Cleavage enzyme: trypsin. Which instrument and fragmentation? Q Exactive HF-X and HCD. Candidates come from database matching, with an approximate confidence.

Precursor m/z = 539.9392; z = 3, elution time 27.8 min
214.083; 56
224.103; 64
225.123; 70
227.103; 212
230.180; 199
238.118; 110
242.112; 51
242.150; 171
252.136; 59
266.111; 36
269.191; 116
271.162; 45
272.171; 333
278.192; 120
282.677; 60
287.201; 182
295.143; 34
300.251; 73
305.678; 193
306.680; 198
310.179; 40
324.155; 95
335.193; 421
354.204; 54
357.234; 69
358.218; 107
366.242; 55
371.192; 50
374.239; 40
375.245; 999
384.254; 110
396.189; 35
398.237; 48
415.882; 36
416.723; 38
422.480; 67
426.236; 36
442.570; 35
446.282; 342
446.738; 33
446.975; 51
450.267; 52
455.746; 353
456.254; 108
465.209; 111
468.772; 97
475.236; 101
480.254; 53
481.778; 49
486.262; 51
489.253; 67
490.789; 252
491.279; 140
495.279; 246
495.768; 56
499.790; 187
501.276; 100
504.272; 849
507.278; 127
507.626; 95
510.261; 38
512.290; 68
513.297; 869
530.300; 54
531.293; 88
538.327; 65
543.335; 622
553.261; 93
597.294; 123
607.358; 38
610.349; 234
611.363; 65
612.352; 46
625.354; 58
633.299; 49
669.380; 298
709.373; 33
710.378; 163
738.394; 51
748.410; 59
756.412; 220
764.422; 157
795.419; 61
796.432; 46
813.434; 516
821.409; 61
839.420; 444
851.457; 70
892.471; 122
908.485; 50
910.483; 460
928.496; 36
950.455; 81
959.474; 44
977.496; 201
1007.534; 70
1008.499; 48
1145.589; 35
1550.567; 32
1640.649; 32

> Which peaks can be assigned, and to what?
278.192: y2 +PR[+6.0201] | 375.245: y3 +P | 446.282: y4 +A | 543.335: y5 +P | 272.171: y5++ | 553.261: y11++ | 287.201: b3 +GPK[+4.0251] | 384.254: b4 +P | 513.297: b5 +E | 610.349: b6 +P | 305.678: b6++ | 354.204: b7++ +P | 764.422: b8 +G | 851.457: b9 +S | 426.236: b9++ | 908.485: b10 +G | 357.234: y3-H2O | 358.218: y3-NH3 | 612.352: y6-H3PO4 | 306.680: y6-H3PO4++ | 669.380: y7-H3PO4 | 335.193: y7-H3PO4++ | 756.412: y8-H3PO4 | 813.434: y9-H3PO4 | 910.483: y10-H3PO4 | 455.746: y10-H3PO4++ | 1007.534: y11-H3PO4 | 504.272: y11-H3PO4++ | 269.191: b3-H2O | 366.242: b4-H2O | 977.496: b11-H3PO4 | 489.253: b11-H3PO4++ | 1145.589: b13-H3PO4 | 507.278: parent-H3PO4+++ | 224.103: PGS-H2O internal | 227.103: PE internal | 230.180: PK[+4.0251] internal | 242.112: PGS internal | 252.136: PPG internal | 324.155: PEP internal | 396.189: PPGSG internal

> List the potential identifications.
GPK[+4.0251]PEPPGSGS[+79.9663]PAPPR[+6.0201] (0.99)

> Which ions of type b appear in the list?
b3, b4, b5, b6, b7, b8, b9 and b10.

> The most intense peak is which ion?
The m/z 375.245 peak is y3, meaning the last 3 residues (PPR), charge 1+.

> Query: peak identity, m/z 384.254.
The ion b4 accounts for m/z 384.254: the first 4 residues (GPKP), charge 1+.

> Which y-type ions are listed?
y2, y3, y4, y5 and y11.